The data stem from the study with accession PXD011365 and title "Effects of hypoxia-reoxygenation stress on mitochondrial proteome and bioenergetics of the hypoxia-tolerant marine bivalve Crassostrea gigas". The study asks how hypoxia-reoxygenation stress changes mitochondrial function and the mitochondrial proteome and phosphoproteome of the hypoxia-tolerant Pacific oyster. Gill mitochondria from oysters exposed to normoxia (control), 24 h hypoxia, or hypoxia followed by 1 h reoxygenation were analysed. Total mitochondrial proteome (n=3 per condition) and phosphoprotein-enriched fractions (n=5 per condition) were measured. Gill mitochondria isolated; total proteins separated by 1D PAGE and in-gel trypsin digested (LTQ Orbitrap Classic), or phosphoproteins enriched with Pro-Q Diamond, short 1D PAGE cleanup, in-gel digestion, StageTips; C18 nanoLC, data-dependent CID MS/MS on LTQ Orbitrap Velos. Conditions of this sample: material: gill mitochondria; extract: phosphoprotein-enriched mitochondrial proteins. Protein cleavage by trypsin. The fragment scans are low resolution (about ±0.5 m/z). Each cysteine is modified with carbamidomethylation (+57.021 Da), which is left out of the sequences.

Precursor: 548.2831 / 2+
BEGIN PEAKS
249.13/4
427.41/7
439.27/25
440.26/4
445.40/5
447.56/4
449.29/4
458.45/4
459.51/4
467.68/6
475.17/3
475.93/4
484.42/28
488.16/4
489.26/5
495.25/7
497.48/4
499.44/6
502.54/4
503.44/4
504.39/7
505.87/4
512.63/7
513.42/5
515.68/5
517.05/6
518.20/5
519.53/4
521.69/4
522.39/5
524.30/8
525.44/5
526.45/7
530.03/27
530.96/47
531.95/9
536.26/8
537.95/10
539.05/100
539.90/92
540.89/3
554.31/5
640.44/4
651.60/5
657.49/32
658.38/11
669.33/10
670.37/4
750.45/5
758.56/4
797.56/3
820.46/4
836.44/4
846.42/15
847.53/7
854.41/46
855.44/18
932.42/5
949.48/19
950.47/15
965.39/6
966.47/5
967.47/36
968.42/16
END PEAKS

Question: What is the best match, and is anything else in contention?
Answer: KIGKDDYEK
Probability: 90%

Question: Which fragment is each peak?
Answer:
y3 +YEK: 439.27
y4 +D: 554.31
y5 +D: 669.33
y7 +GK: 854.41
y8 +I: 967.47
y8++: 484.42
b4: 427.41
b6 +DD: 657.49
b7 +Y: 820.46
b8 +E: 949.48
y4-H2O: 536.26
y7-H2O: 836.44
b5-H2O: 524.30
b6-NH3: 640.44
b8-NH3: 932.42
p-H2O++: 539.05
y3 isotope: 440.26
b6 isotope: 658.38
y5 isotope: 670.37
y7 isotope: 855.44
y8 isotope: 968.42

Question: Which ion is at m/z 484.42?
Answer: m/z 484.42 is y8++: the last 8 residues (IGKDDYEK), charge 2+.